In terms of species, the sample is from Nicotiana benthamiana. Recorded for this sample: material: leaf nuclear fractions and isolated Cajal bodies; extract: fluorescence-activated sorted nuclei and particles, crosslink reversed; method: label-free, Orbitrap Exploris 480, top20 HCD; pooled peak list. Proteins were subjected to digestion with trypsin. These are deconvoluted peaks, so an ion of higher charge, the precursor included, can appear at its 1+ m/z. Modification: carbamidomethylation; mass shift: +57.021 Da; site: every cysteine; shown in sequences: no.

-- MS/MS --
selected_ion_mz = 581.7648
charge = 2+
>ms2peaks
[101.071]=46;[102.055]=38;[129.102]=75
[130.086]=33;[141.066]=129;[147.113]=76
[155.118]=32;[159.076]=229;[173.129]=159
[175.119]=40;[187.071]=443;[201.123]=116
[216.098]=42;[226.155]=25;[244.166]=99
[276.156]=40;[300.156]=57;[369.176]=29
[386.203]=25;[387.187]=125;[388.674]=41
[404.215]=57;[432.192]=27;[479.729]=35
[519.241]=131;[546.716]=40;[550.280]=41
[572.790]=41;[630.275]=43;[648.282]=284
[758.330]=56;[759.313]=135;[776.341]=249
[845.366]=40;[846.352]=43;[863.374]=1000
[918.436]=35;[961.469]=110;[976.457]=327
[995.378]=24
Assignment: GELSQEDQEK [99%]
Modified residues: none
Chemical formula: C46H75N13O22
Theoretical neutral mass: 1161.5150 Da
Error: +0.1 ppm
Matched intensity: 87%
Ions assigned: 101.071 -> imm Q; 102.055 -> imm E; 129.102 -> y(1)-18; 130.086 -> y(1)-17; 147.113 -> y(1); 159.076 -> a(2); 173.129 -> int(LS-28); 187.071 -> b(2); 201.123 -> int(LS); 216.098 -> int(SQ); 276.156 -> y(2); 300.156 -> b(3); 369.176 -> b(4)-18; 386.203 -> y(3)-18; 387.187 -> b(4); 388.674 -> y(6)^2; 404.215 -> y(3); 432.192 -> y(7)^2; 479.729 -> y(8)-18^2; 519.241 -> y(4); 630.275 -> y(5)-18; 648.282 -> y(5); 758.330 -> y(6)-18; 759.313 -> b(7); 776.341 -> y(6); 845.366 -> y(7)-18; 846.352 -> y(7)-17; 863.374 -> y(7); 976.457 -> y(8)